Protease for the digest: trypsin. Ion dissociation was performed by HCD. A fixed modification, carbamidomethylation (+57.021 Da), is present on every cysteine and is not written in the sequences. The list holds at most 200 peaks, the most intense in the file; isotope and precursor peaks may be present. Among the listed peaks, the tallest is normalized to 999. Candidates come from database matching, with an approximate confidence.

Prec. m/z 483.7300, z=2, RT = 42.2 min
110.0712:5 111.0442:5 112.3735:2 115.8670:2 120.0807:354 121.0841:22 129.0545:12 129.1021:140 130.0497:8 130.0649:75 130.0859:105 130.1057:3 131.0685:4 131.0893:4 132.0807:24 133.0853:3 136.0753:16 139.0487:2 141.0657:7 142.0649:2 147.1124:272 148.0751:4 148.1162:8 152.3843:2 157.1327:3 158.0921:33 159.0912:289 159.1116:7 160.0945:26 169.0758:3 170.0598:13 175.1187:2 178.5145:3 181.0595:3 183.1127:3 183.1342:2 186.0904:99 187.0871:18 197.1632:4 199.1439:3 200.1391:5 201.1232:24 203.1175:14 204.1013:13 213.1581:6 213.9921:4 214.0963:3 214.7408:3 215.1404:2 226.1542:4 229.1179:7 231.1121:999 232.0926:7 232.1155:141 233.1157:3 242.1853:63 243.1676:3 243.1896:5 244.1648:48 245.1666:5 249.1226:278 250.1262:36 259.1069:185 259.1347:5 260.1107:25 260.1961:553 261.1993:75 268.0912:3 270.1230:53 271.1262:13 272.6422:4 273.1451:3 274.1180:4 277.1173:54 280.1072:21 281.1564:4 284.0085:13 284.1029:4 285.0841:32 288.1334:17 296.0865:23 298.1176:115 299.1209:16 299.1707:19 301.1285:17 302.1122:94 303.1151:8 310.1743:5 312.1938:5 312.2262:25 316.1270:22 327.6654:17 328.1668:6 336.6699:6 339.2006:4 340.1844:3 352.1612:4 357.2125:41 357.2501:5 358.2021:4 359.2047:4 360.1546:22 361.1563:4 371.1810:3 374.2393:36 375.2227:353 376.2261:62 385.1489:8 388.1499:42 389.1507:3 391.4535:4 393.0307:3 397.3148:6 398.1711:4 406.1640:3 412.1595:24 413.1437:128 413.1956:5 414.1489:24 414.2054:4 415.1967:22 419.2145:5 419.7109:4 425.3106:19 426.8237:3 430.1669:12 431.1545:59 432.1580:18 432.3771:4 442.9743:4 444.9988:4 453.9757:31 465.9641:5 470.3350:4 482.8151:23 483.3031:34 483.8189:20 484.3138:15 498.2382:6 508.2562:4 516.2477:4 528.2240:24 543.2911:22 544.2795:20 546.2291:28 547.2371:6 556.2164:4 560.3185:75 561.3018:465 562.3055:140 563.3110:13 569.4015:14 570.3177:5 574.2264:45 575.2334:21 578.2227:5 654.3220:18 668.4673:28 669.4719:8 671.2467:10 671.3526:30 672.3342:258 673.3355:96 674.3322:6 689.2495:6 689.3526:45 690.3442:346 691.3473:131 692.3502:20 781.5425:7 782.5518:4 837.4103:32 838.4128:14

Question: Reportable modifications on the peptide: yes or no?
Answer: Yes. Modification(s): deamidation on N5.

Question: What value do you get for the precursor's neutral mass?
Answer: 965.445 Da = 2 × (m/z − 1.00728).

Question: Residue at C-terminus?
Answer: The residue is lysine (K).

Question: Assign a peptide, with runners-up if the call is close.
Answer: EFEWN[Deamidated]LK (0.99)

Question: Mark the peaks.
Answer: y1 at 147.11, y2 at 260.20, y3 at 375.22, y4 at 561.30, y4++ at 281.16, y5 at 690.34, y6 at 837.41, b2 at 277.12, b3 at 406.16, y1-H2O at 129.10, y1-NH3 at 130.09, y2-H2O at 242.19, y2-NH3 at 243.17, y3-H2O at 357.21, y4-H2O at 543.29, y4-NH3 at 544.28, y4-NH3++ at 272.64, y5-H2O at 672.33, y5-H2O++ at 336.67, b2-H2O at 259.11, b3-H2O at 388.15, b4-H2O at 574.23, b5-H2O at 689.25, a2 at 249.12, internal-N[Deamidated]L-CO at 201.12, internal-N[Deamidated]L at 229.12, internal-WN[Deamidated]-CO at 274.12, internal-EW-CO at 288.13, internal-EW-H2O at 298.12, internal-WN[Deamidated] at 302.11, internal-EW at 316.13, internal-EWN[Deamidated]-H2O at 413.14, internal-WN[Deamidated]L at 415.20, internal-EWN[Deamidated] at 431.15, internal-FEWN[Deamidated] at 578.22, Imm-F at 120.08, Imm-W at 159.09, Imm-F isotope at 121.08, y1-NH3 isotope at 131.09, y1 isotope at 148.12, Imm-W isotope at 160.09, y2-H2O isotope at 243.19, a2 isotope at 250.13, b2-H2O isotope at 260.11, y2 isotope at 261.20, internal-EW-H2O isotope at 299.12, internal-WN[Deamidated] isotope at 303.12, y3 isotope at 376.23, b3-H2O isotope at 389.15, internal-EWN[Deamidated]-H2O isotope at 414.15, internal-EWN[Deamidated] isotope at 432.16, y4 isotope at 562.31, y4 2nd isotope at 563.31, b4-H2O isotope at 575.23, y5-H2O isotope at 673.34, y5 isotope at 691.35, y5 2nd isotope at 692.35, y6 isotope at 838.41

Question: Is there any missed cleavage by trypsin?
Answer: Count: 0.